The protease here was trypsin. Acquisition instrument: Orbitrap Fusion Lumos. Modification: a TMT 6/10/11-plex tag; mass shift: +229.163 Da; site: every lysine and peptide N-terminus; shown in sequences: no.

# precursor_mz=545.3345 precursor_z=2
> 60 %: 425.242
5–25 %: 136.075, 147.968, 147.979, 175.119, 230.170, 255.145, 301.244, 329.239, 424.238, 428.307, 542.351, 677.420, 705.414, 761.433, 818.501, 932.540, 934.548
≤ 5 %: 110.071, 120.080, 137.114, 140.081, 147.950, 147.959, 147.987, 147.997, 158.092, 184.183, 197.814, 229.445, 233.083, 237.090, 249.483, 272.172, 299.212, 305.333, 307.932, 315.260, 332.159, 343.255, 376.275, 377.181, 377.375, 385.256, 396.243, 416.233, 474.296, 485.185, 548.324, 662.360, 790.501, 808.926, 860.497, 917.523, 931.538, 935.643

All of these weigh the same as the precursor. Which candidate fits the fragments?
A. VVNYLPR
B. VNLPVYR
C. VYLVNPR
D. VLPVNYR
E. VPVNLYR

Candidate A: VVNYLPR. Ion types: b and y; matched: 11 for A, 3 for B, 5 for C, 3 for D and 3 for E.

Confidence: confident, 99%
Interpreted peaks: y1+ at 175.119; y2+ at 272.172; y3+ at 385.256; y4+ at 548.324; y5+ at 662.360; y6+ at 761.433; b1+ at 329.239; b2+ at 428.307; b3+ at 542.351; b4+ at 705.414; b5+ at 818.501; y1-NH3+ at 158.092; y2-NH3+ at 255.145; a1+ at 301.244; a4+ at 677.420; a5+ at 790.501; internal VNY at 377.181; imm(Y) at 136.075; cleaved tag at 230.170